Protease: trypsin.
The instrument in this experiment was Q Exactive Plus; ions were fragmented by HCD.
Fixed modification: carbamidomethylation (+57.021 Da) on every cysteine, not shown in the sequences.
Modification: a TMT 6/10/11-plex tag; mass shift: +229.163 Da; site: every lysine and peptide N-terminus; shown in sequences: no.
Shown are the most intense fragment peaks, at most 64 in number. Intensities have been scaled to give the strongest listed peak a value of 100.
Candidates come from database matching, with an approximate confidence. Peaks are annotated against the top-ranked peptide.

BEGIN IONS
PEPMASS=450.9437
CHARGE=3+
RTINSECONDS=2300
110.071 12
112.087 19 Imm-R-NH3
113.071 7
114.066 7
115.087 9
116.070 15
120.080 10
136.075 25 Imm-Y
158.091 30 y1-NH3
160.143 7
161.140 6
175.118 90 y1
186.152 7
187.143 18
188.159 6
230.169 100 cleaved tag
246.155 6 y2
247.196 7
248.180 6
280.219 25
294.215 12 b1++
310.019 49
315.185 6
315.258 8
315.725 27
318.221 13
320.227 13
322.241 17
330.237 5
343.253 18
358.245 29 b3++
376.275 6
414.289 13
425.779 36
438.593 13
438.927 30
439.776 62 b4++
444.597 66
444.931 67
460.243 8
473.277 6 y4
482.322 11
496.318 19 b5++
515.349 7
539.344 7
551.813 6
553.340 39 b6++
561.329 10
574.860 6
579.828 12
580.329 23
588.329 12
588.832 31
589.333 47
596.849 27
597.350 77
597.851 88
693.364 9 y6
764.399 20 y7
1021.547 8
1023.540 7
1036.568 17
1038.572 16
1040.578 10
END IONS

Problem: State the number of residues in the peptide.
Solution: The peptide is 8 residues long.

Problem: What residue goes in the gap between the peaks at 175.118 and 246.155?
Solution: A difference of 71.037 is observed; it matches alanine (A), residue mass 71.037.

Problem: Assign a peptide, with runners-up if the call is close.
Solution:
#1 KAGYLNAR 99%

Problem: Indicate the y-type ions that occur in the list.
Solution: y1, y2, y4, y6 and y7.

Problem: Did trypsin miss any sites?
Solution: The count is 1, after K1.

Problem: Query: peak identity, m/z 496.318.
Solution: m/z 496.318 is identified as b5++, representing the first 5 residues (KAGYL), charge 2+.

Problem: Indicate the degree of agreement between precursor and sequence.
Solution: -6.8 ppm, based on a calculated m/z of 450.9468.